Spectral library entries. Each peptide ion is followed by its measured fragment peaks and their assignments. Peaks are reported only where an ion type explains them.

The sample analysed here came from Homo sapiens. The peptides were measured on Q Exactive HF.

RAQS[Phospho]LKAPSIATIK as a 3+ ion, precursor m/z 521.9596
129.102/100% y1-H2O
130.087/20% y1-NH3
141.102/7% AP-CO internal
147.113/30% y1
157.097/5% PS-CO internal
167.082/5% PS-H2O internal
169.098/5% AP internal
185.092/10% PS internal
228.146/3% b2
260.197/10% y2
280.165/7% PSI-H2O internal
298.176/7% PSI internal
333.705/6% b6-H3PO4++
356.203/8% b3
361.243/11% y3
365.229/43% y7++
369.226/51% b7-H3PO4++
414.270/3% y4-H2O
418.213/3% b7++
425.225/28% b4-H3PO4
432.282/12% y4
470.261/8% PSIAT internal
489.300/18% prec-H3PO4+++
510.252/4% b9++
517.808/6% b10-H3PO4++
538.310/78% b5-H3PO4
545.367/11% y5
566.795/4% b10++
603.851/5% b12-H3PO4++
632.398/26% y6
666.406/32% b6-H3PO4
711.444/8% y7-H2O
729.451/75% y7
737.442/22% b7-H3PO4
764.381/4% b6
800.488/25% y8
Estimated confidence: very strong, 99%